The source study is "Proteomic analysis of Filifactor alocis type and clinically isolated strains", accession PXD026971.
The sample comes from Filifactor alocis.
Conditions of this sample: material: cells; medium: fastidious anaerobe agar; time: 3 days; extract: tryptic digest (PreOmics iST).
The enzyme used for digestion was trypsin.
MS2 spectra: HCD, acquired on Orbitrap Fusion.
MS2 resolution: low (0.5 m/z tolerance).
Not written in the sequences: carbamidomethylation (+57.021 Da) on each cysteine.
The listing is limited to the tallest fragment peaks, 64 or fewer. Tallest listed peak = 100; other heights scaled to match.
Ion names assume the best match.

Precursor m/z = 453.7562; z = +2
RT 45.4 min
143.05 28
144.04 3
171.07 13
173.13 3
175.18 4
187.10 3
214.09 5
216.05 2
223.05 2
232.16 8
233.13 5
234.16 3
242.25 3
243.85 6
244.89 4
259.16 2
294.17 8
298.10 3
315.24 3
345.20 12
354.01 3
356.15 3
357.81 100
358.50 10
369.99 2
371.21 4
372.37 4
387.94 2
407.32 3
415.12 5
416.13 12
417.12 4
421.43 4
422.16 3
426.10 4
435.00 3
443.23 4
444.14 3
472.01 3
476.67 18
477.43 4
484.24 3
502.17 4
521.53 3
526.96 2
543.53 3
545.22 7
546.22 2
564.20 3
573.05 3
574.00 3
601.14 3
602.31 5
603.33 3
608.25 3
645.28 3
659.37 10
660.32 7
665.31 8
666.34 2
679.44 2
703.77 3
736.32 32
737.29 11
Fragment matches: y2 294.17, y3 407.32, y5 608.25, y6 665.31, y7 736.32, b2 171.07, b3 242.25, a2 143.05, a3 214.09, y6 iso1 666.34, y7 iso1 737.29
Best candidate: AVAGSNLFK
Certainty: high
Calculated mass: 905.4971 Da; Share of listed intensity explained: 26%; Backbone bonds with an ion: 5 of 8; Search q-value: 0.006; Protein's organism: Filifactor alocis; Order not shown by the fragments: A1-V2, S5-N6, F8-K9